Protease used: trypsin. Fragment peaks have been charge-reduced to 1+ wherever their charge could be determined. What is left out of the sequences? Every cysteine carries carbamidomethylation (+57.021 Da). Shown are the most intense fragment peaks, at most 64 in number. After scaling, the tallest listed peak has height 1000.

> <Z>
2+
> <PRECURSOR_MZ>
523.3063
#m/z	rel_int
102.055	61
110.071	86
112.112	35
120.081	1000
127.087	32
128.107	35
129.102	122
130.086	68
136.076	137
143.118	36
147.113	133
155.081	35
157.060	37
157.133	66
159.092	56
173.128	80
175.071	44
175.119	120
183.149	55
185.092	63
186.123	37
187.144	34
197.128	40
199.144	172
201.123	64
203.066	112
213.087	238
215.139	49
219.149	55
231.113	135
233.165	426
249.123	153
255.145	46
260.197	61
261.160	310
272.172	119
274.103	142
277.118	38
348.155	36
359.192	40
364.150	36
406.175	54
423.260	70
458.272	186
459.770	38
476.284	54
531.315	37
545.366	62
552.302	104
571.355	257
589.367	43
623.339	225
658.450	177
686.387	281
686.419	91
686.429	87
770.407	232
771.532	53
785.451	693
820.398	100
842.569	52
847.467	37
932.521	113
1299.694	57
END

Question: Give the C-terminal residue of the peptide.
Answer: That is arginine (R).

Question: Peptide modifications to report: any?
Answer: No, none.

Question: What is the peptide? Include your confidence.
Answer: LFVDISVPR
Match probability: 99%

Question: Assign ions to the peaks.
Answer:
F immonium: 120.08
int(IS-CO): 173.13
y1: 175.12
int(VP): 197.13
int(IS): 201.12
a2: 233.17
y2-NH3: 255.15
b2: 261.16
y2: 272.17
y4: 458.27
y5: 571.36
y6: 686.39
y7: 785.45
y8: 932.52

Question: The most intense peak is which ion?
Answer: m/z 120.081: F immonium, the immonium ion of phenylalanine.